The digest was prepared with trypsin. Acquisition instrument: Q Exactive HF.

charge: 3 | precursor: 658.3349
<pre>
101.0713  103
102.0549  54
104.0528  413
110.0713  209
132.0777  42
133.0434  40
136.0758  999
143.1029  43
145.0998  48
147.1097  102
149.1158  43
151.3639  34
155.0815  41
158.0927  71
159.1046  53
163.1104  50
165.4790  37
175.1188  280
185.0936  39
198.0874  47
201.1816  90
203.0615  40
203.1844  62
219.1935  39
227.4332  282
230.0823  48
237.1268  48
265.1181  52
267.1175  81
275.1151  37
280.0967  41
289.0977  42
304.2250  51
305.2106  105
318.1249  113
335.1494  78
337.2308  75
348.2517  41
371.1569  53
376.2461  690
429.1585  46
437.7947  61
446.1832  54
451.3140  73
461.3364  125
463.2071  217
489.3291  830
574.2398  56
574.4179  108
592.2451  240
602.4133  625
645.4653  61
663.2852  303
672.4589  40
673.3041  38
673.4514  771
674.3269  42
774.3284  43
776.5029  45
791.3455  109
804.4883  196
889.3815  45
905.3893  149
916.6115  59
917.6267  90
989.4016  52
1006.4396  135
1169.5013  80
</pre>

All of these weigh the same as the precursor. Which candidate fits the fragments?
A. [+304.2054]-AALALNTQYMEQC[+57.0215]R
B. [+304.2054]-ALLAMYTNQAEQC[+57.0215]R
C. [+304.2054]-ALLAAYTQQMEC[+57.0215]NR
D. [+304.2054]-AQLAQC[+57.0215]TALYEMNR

Option B: [+304.2054]-ALLAMYTNQAEQC[+57.0215]R. Ion types: b and y; matched: 5 for A, 14 for B, 5 for C and 2 for D.

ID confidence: very strong, 99%
Fragment matches: 136.0758 = immonium Y, 489.3291 = b(2), 673.4514 = b(4), 376.2461 = b(1), 602.4133 = b(3), 104.0528 = immonium M, 663.2852 = y(5), 175.1188 = y(1), 592.2451 = y(4), 463.2071 = y(3), 804.4883 = b(5), 905.3893 = y(7), 1006.4396 = y(8), 461.3364 = a(2), 318.1249 = y(2)-NH3, 791.3455 = y(6), 574.4179 = a(3), 305.2106 = tag ion, 101.0713 = immonium Q, 1169.5013 = y(9), 335.1494 = y(2), 158.0927 = y(1)-NH3, 574.2398 = y(4)-H2O, 102.0549 = immonium E, 446.1832 = y(3)-NH3, 989.4016 = y(8)-NH3, 265.1181 = int(YT), 776.5029 = a(5), 774.3284 = y(6)-NH3, 289.0977 = int(QC[+57.0215]), 348.2517 = a(1), 133.0434 = immonium C(cam)